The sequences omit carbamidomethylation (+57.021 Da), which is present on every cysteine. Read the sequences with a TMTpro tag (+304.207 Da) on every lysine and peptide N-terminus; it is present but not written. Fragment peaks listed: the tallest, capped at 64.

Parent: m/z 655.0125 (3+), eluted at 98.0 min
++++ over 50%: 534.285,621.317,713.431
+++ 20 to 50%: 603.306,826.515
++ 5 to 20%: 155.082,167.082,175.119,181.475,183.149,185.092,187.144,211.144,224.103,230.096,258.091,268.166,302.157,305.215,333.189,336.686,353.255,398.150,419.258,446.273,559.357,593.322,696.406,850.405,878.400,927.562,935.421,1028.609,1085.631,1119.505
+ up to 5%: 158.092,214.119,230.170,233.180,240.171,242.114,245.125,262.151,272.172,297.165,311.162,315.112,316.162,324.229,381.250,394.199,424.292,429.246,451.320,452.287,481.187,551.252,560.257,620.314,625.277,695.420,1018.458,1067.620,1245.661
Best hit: NDSPCGTTIGPILASR
Match confidence: 99%
Modifications: only the fixed ones; Monoisotopic mass: 1962.0165 Da; Precursor mass error: -0.4 ppm; Explained intensity: 84%; Bond coverage: 14 of 15; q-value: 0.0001; Neutral mass: 1962.016 Da; Stretches of unproven order: G10-P11
Annotated peaks:
155.08	int GP
158.09	y1-NH3
167.08	int SP-H2O
175.12	y1
183.15	int PI-CO
185.09	int SP
211.14	int PI
230.10	int PC-CO
245.13	y2-NH3
258.09	int PC
262.15	y2
268.17	int IGP
305.22	tag ion
315.11	int PCG
316.16	y3-NH3
324.23	int PIL
333.19	y3
381.25	int IGPI
419.26	b1
429.25	y4-NH3
446.27	y4
534.29	b2
559.36	y5
593.32	a3
603.31	b3-H2O
621.32	b3
695.42	y7-H2O
696.41	y7-NH3
713.43	y7
826.52	y8
850.41	a5
878.40	b5
927.56	y9
935.42	b6
1018.46	b7-H2O
1028.61	y10
1067.62	y11-H2O
1085.63	y11
1119.51	b8-H2O
1245.66	y12

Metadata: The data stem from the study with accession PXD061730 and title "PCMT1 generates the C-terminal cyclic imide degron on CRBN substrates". Species in the dataset: Homo sapiens and Mus musculus. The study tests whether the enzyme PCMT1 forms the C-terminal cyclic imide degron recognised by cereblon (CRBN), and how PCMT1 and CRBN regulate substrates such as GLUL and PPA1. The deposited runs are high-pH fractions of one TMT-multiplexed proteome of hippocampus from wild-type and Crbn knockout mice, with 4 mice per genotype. Digestion enzyme: trypsin. MS instrument: Orbitrap Eclipse | fragmentation: HCD.